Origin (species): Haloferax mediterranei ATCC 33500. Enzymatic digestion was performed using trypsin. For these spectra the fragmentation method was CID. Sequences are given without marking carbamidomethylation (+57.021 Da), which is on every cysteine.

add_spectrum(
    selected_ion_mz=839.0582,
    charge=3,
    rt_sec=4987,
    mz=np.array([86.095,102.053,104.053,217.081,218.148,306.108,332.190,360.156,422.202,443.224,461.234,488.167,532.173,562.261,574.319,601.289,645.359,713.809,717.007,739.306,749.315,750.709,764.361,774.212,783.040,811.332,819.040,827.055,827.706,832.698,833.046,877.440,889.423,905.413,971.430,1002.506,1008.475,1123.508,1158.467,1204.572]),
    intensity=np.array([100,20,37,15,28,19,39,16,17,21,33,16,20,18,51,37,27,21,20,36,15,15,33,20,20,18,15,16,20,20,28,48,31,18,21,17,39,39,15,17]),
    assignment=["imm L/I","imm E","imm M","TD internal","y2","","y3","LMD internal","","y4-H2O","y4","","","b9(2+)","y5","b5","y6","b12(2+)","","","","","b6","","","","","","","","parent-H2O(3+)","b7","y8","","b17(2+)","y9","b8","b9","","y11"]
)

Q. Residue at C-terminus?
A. Lysine [K].

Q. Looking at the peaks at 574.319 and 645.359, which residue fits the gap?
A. Difference 71.040, in line with alanine (A) (residue mass 71.037).

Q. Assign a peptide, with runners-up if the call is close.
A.
  RVETDYLMDSTDSLDEALENAK | near certain, 99%

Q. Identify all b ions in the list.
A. b5, b6, b7, b8, b9, b12 and b17.

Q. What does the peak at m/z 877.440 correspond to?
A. It is b7 at m/z 877.440: the first 7 residues (RVETDYL), charge 1+.

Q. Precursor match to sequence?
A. Calculated m/z 839.0550 implies an error of +3.8 ppm.